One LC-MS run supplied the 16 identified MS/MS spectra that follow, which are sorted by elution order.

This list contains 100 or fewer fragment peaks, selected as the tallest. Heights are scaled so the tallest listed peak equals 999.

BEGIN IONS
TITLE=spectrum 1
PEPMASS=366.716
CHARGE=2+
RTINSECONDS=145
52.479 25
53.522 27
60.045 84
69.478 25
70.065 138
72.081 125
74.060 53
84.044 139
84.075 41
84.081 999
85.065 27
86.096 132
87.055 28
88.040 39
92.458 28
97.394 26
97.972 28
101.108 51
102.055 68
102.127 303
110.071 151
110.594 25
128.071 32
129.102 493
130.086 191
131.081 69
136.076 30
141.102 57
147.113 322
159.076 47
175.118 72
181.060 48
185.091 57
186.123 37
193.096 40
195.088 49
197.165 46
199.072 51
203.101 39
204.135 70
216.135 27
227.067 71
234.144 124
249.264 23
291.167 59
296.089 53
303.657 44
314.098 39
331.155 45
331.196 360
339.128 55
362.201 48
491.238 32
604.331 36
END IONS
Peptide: KLEASGK [near certain, 99%]
Ions assigned:
Imm-K-NH3: 84.081
y1-H2O: 129.102
y1: 147.113
y1-NH3: 130.086
Imm-E-H2O: 84.044
Imm-L/I: 86.096
Imm-S: 60.045
y2: 204.135
Imm-E: 102.055
y3: 291.167
a1: 101.108
y4: 362.201
y2-H2O: 186.123
y6: 604.331

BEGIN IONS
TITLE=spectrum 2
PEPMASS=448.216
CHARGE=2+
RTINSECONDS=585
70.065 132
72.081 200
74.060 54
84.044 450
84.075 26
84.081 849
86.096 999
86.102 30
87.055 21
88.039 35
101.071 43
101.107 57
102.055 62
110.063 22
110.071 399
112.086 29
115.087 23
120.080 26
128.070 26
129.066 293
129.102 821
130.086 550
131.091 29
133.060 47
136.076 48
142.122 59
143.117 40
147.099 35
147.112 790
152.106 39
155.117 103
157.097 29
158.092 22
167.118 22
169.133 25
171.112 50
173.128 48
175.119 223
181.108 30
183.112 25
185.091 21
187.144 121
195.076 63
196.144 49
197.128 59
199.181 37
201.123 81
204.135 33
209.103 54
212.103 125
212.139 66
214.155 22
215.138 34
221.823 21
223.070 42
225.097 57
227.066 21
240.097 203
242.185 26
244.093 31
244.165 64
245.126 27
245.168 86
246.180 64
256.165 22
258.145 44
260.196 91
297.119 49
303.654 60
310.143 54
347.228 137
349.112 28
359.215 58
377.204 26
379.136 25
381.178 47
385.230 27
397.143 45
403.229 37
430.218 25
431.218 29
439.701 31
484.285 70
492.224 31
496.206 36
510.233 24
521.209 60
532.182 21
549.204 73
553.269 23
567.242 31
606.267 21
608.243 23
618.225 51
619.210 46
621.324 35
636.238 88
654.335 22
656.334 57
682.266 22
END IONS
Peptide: [-17.0265]-QQGDHSLK [near certain, 99%]
Ions assigned:
Imm-L/I: 86.096
Imm-K-NH3: 84.081
y1-H2O: 129.102
y1: 147.112
y1-NH3: 130.086
a1: 84.044
Imm-H: 110.071
b2: 240.097
y3: 347.228
a2: 212.103
y2: 260.196
b6: 636.238
int(SL): 201.123
b5: 549.204
y4: 484.285
a5: 521.209
Imm-K: 101.107
y6: 656.334
int(HS): 225.097
b6-H2O: 618.225
b3: 297.119
int(SL-CO): 173.128
b6-NH3: 619.210
int(GDHS): 397.143
Imm-Q: 101.071
b2-NH3: 223.070
Imm-D: 88.039
precursor-NH3^2+: 439.701
y1-NH3 isotope: 131.091
y2-H2O: 242.185
int(SL-H2O): 183.112
a6: 608.243
b5-NH3: 532.182

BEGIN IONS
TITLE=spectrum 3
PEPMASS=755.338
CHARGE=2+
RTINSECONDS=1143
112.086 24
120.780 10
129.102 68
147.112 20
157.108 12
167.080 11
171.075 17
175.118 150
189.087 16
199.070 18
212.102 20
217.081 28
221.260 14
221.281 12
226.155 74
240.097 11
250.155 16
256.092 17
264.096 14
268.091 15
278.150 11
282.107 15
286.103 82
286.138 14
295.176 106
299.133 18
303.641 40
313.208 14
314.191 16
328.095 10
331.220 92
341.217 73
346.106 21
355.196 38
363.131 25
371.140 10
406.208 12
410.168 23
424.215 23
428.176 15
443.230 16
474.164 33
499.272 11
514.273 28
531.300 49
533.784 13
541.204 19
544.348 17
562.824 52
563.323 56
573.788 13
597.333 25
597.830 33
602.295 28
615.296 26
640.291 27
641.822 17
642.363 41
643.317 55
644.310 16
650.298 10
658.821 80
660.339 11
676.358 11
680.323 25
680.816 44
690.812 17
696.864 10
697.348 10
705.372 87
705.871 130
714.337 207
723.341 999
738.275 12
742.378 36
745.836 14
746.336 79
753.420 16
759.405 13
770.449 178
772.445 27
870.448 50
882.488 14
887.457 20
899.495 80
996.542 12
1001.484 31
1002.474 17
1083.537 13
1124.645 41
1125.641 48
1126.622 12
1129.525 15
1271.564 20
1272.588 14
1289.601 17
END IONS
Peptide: ESM[+15.9949]QMQVEAERR [near certain, 99%]
Ions assigned:
precursor-CH4SO^2+: 723.341
y1: 175.118
y2: 331.220
y11-CH4SO^2+: 658.821
precursor-H2O^2+: 746.336
y5-NH3: 643.317
y7-NH3: 870.448
y4: 531.300
y6-NH3: 742.378
b4-H2O: 474.164
y8-NH3: 1001.484
y4-NH3: 514.273
b2: 217.081
Imm-R-NH3: 112.086
b3-H2O: 346.106
b11-CH4SO: 1271.564
y7: 887.457
b2-H2O: 199.070
y11^2+: 690.812
y2-NH3: 314.191
y3-NH3: 443.230
a2: 189.087
b4-CH4SO: 428.176
y9-NH3: 1129.525
y2-H2O: 313.208
y6: 759.405
y9^2+: 573.788
y1-H2O: 157.108
y5: 660.339

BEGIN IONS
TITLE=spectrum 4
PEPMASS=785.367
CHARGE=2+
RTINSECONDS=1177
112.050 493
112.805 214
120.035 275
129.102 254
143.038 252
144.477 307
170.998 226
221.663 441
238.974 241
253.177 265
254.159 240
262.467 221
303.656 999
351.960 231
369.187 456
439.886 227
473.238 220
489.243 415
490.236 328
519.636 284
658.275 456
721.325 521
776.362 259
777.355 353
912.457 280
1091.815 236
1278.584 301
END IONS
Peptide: RPDSSDDRYVMTK [very likely, 90%]
Ions assigned:
b6: 658.275
b3: 369.187
y7: 912.457
precursor-H2O^2+: 776.362
y1-H2O: 129.102
b2: 254.159

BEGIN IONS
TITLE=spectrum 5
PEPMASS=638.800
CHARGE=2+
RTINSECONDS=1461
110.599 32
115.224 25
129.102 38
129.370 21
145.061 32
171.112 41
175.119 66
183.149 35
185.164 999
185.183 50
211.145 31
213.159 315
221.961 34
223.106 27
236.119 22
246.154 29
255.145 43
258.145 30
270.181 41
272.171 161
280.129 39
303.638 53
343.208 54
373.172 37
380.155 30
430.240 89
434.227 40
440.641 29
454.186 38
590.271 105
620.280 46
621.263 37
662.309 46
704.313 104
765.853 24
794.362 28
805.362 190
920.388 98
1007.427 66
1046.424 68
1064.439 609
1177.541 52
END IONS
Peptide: VLGSDTNC[+57.0215]SAPR [near certain, 99%]
Ions assigned:
a2: 185.164
y10: 1064.439
b2: 213.159
y7: 805.362
y2: 272.171
y5: 590.271
y6: 704.313
y8: 920.388
y4: 430.240
y10-H2O: 1046.424
y1: 175.119
y9: 1007.427
y3: 343.208
y2-NH3: 255.145
b3: 270.181
int(LG): 171.112
int(LGSD): 373.172
int(GS): 145.061
int(LGS): 258.145

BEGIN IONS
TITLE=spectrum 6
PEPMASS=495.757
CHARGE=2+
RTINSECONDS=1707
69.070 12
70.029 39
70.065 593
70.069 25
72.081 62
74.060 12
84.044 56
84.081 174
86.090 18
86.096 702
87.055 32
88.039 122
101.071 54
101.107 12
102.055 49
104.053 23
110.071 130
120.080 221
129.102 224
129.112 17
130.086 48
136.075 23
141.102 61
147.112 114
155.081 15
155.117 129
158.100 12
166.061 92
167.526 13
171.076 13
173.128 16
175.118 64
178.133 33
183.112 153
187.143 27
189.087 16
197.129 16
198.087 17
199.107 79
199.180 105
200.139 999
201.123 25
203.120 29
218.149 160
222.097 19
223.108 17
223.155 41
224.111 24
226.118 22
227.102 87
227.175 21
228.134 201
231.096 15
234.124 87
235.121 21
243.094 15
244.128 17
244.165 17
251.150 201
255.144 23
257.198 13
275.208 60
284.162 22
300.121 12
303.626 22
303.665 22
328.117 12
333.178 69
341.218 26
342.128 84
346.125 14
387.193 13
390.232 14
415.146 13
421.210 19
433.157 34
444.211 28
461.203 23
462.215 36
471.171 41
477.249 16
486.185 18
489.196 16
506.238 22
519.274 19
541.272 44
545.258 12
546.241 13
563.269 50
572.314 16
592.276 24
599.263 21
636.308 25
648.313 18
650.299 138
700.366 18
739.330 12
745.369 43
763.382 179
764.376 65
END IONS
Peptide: NIISTEDAK [near certain, 99%]
Ions assigned:
a2: 200.139
Imm-L/I: 86.096
y1-H2O: 129.102
b2: 228.134
y7: 763.382
Imm-K-NH3: 84.081
y2: 218.149
y6: 650.299
Imm-D: 88.039
y1: 147.112
int(II-CO): 199.180
y3: 333.178
Imm-E-H2O: 84.044
y5: 563.269
Imm-E: 102.055
y1-NH3: 130.086
y7-H2O: 745.369
y4: 462.215
int(STED): 433.157
a1: 87.055
y4-H2O: 444.211
b3: 341.218
y2-NH3: 201.123
int(II): 227.175
int(ST): 189.087
int(TE): 231.096
int(TED): 346.125
int(ST-H2O): 171.076
y5-NH3: 546.241
Imm-K: 101.107
y5-H2O: 545.258
Imm-T: 74.060
Another precursor seems to contribute: LHPEDFPEEDKK, charge 3, m/z 495.24; its peaks: b2 251.150, y2 275.208, y3 390.232, b4 477.249, y4 519.274, b5 592.276

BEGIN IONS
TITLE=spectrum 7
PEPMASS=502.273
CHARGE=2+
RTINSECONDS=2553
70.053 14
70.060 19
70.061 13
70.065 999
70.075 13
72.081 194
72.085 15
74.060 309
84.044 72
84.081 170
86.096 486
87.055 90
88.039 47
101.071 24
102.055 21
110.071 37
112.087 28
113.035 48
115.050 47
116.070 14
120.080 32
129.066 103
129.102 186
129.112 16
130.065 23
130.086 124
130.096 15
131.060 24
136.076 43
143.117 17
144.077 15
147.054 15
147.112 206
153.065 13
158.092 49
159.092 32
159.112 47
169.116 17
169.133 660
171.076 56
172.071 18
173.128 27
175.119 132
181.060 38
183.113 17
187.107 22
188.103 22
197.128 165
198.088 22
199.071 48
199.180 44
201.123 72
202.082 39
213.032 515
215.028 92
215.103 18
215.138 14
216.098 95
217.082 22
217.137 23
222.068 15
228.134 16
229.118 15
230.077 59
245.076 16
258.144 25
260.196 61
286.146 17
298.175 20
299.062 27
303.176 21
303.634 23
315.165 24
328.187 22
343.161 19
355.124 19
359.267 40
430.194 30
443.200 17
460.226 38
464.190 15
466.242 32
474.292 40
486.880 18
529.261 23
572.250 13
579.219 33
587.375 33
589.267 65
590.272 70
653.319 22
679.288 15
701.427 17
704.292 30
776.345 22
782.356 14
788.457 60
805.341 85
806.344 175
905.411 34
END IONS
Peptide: TNSNLDVLK [near certain, 99%]
Ions assigned:
Imm-L/I: 86.096
a1: 74.060
y1: 147.112
Imm-V: 72.081
y1-H2O: 129.102
Imm-K-NH3: 84.081
y1-NH3: 130.086
b2: 216.098
Imm-N: 87.055
y2: 260.196
y7: 788.457
b2-NH3: 199.071
Imm-D: 88.039
y3: 359.267
y4: 474.292
y5: 587.375
int(SNLD): 430.194
int(SNL): 315.165
int(LDV): 328.187
b2-H2O: 198.088
a2: 188.103
int(NLD): 343.161
y6: 701.427

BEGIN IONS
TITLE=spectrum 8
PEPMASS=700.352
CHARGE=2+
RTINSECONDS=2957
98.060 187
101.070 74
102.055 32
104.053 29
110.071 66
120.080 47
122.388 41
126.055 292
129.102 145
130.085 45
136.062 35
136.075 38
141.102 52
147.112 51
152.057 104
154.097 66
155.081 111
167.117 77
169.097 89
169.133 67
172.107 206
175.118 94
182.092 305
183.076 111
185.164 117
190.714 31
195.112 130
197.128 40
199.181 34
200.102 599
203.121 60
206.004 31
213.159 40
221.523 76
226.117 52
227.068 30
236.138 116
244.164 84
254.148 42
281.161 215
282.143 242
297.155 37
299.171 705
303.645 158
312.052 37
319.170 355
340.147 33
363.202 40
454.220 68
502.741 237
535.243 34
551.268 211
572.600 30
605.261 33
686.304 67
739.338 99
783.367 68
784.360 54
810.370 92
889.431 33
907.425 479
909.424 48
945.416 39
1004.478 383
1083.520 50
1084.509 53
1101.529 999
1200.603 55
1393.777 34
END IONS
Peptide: QAVPPPAGFTDSGR [near certain, 99%]
Ions assigned:
y11: 1101.529
b3: 299.171
b2: 200.102
y9: 907.425
y10: 1004.478
y3: 319.170
b2-H2O: 182.092
b3-NH3: 282.143
y10^2+: 502.741
b3-H2O: 281.161
y11^2+: 551.268
a2: 172.107
int(PP): 195.112
b2-NH3: 183.076
y7: 739.338
y1: 175.118
y8: 810.370
int(PA): 169.097
int(PP-CO): 167.117
a1: 101.070
y9^2+: 454.220
int(VP-CO): 169.133
y12: 1200.603
y11-NH3: 1084.509
int(PAG): 226.117
int(PA-CO): 141.102
y11-H2O: 1083.520
Imm-F: 120.080
int(VP): 197.128
int(PPPA): 363.202
y5: 535.243

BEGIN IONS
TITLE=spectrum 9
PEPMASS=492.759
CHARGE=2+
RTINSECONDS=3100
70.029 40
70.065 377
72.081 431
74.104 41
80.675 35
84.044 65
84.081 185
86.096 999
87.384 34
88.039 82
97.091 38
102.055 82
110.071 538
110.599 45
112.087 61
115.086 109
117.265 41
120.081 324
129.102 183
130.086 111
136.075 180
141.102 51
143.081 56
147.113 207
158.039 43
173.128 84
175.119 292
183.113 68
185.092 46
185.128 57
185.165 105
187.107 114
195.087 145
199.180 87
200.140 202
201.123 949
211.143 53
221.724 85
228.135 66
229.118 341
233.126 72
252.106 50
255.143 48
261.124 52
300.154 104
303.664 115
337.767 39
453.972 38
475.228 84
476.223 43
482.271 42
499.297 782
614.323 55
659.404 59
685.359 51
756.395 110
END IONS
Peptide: DLAADPLNR [near certain, 99%]
Ions assigned:
Imm-L/I: 86.096
a2: 201.123
y4: 499.297
Imm-P: 70.065
b2: 229.118
y1: 175.119
int(LN-CO): 200.140
y7: 756.395
int(AA-CO): 115.086
b3: 300.154
a1: 88.039
int(LN): 228.135
Imm-R-NH3: 112.087
int(LA): 185.128
int(AA): 143.081
y5: 614.323
int(PL): 211.143
y6: 685.359
y4-NH3: 482.271

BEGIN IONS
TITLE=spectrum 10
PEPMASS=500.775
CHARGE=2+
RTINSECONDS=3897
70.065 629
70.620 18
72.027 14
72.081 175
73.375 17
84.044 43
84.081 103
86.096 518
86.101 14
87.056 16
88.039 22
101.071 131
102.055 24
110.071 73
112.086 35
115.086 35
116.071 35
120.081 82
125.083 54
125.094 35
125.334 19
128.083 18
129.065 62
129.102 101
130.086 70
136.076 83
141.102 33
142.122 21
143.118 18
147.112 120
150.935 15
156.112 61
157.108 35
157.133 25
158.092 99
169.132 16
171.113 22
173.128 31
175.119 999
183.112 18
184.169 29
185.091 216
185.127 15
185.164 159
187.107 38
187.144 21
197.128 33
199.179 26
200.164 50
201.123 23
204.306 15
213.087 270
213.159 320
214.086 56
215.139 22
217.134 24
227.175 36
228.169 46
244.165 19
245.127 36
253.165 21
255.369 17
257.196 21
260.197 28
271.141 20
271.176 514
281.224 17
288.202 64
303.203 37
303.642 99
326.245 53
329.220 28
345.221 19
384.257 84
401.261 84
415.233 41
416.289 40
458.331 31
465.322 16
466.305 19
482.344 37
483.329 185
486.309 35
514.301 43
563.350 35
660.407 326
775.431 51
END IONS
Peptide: GAPDPFLGVK [near certain, 99%]
Ions assigned:
Imm-P: 70.065
Imm-L/I: 86.096
y6: 660.407
Imm-V: 72.081
a2: 101.071
y1: 147.112
Imm-K-NH3: 84.081
y1-H2O: 129.102
Imm-F: 120.081
y1-NH3: 130.086
b2: 129.065
y7: 775.431
y2-H2O: 228.169
int(PFLGV): 514.301
int(PFLG): 415.233
y4: 416.289
y3: 303.203
y5: 563.350
Imm-D: 88.039

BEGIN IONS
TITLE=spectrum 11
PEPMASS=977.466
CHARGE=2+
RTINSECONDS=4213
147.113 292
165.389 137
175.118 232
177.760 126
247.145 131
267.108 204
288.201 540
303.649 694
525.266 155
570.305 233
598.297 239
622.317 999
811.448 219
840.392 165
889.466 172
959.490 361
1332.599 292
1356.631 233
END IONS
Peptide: AFEHLGNALTYDPTNYK [very likely, 90%]
Ions assigned:
y5: 622.317
y1: 147.113
b12: 1332.599
b5: 598.297
y12: 1356.631
a5: 570.305
int(EH): 267.108
b8: 840.392
y4: 525.266

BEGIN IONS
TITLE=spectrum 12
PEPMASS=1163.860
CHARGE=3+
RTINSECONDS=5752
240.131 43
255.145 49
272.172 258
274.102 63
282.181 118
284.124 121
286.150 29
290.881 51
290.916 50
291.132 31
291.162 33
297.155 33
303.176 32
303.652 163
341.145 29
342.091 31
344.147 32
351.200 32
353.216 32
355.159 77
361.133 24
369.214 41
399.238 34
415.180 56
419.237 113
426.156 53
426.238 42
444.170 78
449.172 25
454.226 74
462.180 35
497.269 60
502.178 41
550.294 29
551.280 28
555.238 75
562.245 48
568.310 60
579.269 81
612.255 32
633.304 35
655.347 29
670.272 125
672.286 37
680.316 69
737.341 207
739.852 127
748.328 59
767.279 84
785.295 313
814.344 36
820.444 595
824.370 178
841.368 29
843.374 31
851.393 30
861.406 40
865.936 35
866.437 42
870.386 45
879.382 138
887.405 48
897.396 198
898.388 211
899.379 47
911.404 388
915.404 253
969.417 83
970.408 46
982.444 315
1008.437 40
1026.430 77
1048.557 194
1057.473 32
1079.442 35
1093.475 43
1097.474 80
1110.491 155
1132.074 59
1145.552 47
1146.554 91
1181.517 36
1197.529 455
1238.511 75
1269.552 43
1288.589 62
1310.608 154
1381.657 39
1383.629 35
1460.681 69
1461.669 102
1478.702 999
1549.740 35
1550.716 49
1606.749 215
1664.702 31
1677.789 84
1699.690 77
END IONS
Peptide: SEGSTPADGLPGEAAEDDLAGAPALSQASSGTC[+57.0215]FPR [near certain, 99%]
Ions assigned:
y14: 1478.702
y11: 1197.529
y8: 911.404
y9: 982.444
y2: 272.172
b10: 915.404
y16: 1606.749
y6: 737.341
b10-H2O: 897.396
y7: 824.370
y10: 1110.491
y12: 1310.608
y14^2+: 739.852
int(PAD): 284.124
int(PAL): 282.181
y3: 419.237
y14-NH3: 1461.669
y17: 1677.789
y4: 579.269
b5-H2O: 444.170
b18: 1699.690
int(PGEA): 355.159
int(PGEAAE): 555.238
int(PADGL): 454.226
y5: 680.316
y14-H2O: 1460.681
b3: 274.102
int(PALSQ): 497.269
int(PALSQA): 568.310
int(DDLA): 415.180
y2-NH3: 255.145
y4-NH3: 562.245
a10: 887.405
int(APA): 240.131
y10-NH3: 1093.475
b14: 1269.552
int(PALS): 369.214
y13: 1381.657
b5: 462.180
y15: 1549.740
int(AGAP): 297.155
b7-H2O: 612.255
int(APAL): 353.216
int(DDL): 344.147
int(PADG): 341.145
int(PADGLP): 551.280
b4: 361.133

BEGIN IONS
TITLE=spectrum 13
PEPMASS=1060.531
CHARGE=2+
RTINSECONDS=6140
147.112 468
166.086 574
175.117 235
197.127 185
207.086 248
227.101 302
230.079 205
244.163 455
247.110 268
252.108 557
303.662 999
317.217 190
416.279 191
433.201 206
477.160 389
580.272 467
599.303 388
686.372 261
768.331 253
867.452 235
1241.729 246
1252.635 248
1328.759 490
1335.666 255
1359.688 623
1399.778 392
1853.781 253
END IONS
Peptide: VM[+15.9949]DDIMASNLNSAVQVVGLK [very likely, 90%]
Ions assigned:
y13: 1328.759
y1: 147.112
y14: 1399.778
b4: 477.160
b2: 247.110
y12: 1241.729
y4: 416.279
y3: 317.217

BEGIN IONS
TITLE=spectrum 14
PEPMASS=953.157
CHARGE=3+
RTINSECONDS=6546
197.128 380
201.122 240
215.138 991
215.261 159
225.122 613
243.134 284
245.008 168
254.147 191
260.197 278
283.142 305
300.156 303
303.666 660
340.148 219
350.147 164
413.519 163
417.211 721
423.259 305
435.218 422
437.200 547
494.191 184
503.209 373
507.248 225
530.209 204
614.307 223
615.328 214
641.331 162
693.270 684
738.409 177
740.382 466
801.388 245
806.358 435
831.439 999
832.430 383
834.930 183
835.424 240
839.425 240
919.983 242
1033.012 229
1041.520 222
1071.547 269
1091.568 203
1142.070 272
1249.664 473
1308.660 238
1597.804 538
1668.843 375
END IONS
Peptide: ELGYLTVENGIAPNHGLTFPLNSC[+57.0215]LK [very likely, 90%]
Ions assigned:
y7: 831.439
a2: 215.138
b2-H2O: 225.122
y14: 1597.804
y11: 1249.664
y15: 1668.843
int(APN): 283.142
b3: 300.156
b2: 243.134
y2: 260.197
y17^2+: 919.983
y15^2+ isotope: 835.424
y19-NH3^2+: 1033.012
y19^2+: 1041.520
y15^2+: 834.930

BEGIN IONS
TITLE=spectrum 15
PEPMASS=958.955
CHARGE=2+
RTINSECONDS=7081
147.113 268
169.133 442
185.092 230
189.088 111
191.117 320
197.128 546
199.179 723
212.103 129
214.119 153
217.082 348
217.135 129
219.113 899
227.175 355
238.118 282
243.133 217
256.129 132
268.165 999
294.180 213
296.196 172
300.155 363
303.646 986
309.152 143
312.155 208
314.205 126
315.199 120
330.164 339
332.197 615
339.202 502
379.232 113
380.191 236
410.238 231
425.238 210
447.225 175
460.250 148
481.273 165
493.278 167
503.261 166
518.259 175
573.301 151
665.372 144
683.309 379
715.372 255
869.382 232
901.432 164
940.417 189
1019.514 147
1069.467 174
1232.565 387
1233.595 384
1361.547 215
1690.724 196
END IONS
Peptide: LLSELEYEAWMEEFK [near certain, 99%]
Ions assigned:
a2: 199.179
y5: 683.309
b2: 227.175
int(LSE): 330.164
y1: 147.113
y6: 869.382
y10: 1361.547
y2: 294.180
b4-H2O: 425.238
int(LSE-H2O): 312.155
y13: 1690.724
y7: 940.417
y8: 1069.467
b3-H2O: 296.196
b3: 314.205

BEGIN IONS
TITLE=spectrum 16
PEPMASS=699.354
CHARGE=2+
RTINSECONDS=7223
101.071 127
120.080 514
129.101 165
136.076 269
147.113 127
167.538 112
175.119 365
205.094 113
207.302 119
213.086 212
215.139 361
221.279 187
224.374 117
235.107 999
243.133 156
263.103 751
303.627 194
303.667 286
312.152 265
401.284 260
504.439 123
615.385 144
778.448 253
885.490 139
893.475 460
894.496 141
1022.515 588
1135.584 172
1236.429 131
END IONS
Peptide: DFIEDYVDILR [very likely, 90%]
Ions assigned:
a2: 235.107
b2: 263.103
y8: 1022.515
Imm-F: 120.080
y7: 893.475
y1: 175.119
int(IE-CO): 215.139
Imm-Y: 136.076
y3: 401.284
y6: 778.448
y9: 1135.584
int(IE): 243.133
y5: 615.385

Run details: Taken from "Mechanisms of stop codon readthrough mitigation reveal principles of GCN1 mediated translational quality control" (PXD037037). Species in the dataset: Caenorhabditis elegans and Homo sapiens. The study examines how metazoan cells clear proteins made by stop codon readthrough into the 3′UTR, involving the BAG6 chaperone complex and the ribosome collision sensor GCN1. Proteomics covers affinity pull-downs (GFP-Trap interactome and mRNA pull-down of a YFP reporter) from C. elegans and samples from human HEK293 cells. Peptides were produced with trypsin as the protease. The fragmentation method was HCD, and the measurements were made on Q Exactive HF.